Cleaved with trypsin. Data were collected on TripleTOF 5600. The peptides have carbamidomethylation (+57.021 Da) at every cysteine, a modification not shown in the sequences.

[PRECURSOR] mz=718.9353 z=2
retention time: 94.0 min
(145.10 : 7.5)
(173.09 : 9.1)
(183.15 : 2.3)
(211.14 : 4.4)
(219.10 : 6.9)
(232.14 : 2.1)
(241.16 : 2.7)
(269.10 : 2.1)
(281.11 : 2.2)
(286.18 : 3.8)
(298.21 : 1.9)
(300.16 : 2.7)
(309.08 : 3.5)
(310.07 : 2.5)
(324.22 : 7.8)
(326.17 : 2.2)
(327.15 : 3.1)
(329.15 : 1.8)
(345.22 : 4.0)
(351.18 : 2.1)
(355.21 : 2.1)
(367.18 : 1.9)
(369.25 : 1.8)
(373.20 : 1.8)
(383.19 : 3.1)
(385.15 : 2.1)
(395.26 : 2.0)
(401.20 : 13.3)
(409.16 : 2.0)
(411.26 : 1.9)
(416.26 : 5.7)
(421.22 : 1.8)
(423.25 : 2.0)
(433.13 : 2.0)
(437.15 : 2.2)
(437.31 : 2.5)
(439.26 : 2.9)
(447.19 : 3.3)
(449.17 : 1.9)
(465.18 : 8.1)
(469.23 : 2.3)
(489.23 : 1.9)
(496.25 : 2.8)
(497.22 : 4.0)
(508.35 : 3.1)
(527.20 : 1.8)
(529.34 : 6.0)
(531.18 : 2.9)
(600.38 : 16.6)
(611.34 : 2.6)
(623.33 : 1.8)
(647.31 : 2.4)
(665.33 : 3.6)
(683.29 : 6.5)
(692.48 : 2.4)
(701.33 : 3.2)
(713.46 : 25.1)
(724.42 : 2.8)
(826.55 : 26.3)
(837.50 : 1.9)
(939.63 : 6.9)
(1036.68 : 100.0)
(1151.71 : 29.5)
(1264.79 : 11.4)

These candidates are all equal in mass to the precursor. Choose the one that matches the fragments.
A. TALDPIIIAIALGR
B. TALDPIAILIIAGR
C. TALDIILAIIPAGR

Which one? A, TALDPIIIAIALGR.

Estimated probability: 99%
Fragment ions:
145.10,a2
173.09,b2
183.15,internal PI-28
211.14,internal PI
286.18,b3
300.16,internal ALD
326.17,internal LDP
345.22,y3
369.25,internal IAIA
383.19,b4-18
401.20,b4
416.26,y4
437.31,internal PIII
439.26,internal LDPI
508.35,internal PIIIA
529.34,y5
600.38,y6
611.34,b6
713.46,y7
724.42,b7
826.55,y8
837.50,b8
939.63,y9
1036.68,y10
1151.71,y11
1264.79,y12